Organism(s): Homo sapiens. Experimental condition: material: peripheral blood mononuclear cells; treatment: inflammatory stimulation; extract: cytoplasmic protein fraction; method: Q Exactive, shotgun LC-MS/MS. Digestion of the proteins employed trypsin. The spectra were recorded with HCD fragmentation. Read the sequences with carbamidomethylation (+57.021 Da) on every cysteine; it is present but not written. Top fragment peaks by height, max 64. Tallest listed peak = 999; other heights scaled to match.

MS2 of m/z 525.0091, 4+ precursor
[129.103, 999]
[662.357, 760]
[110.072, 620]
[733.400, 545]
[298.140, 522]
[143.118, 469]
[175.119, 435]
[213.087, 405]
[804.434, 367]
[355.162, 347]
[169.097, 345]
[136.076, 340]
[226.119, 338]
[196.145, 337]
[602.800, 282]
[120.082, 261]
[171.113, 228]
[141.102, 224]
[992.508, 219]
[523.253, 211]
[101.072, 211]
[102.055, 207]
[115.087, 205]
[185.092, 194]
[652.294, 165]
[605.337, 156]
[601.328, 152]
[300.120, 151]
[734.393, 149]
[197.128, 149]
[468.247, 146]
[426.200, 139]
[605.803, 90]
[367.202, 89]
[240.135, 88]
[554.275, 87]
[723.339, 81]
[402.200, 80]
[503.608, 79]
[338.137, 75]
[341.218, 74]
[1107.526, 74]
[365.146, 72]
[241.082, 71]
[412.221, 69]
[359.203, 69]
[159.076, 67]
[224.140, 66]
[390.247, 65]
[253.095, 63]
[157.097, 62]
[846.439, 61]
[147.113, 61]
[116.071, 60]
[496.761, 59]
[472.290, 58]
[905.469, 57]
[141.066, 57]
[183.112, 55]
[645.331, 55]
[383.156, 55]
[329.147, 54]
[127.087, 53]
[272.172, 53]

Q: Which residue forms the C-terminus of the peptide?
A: It is arginine (R).

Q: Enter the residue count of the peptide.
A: Length: 22 residues.

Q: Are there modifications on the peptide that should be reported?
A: Negative.

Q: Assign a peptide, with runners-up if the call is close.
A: VAPAEPQEAPDSTAAGGSASKR, 99%

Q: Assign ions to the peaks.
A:
| m/z | ion |
|---|---|
| 175.119 | y1 |
| 390.247 | y3 |
| 605.337 | y6 |
| 662.357 | y7 |
| 733.400 | y8 |
| 367.202 | y8²⁺ |
| 804.434 | y9 |
| 905.469 | y10 |
| 992.508 | y11 |
| 496.761 | y11²⁺ |
| 1107.526 | y12 |
| 554.275 | y12²⁺ |
| 602.800 | y13²⁺ |
| 402.200 | y13³⁺ |
| 171.113 | b2 |
| 468.247 | b5 |
| 645.331 | y7-NH3 |
| 143.118 | a2 |
| 240.135 | internal-APA |
| 298.140 | internal-PAE |
| 300.120 | internal-PDS |
| 329.147 | internal-QEA |
| 355.162 | internal-EPQ |
| 426.200 | internal-AEPQ |
| 523.253 | internal-PAEPQ |
| 652.294 | internal-PAEPQE |
| 101.072 | immonium Q |
| 102.055 | immonium E |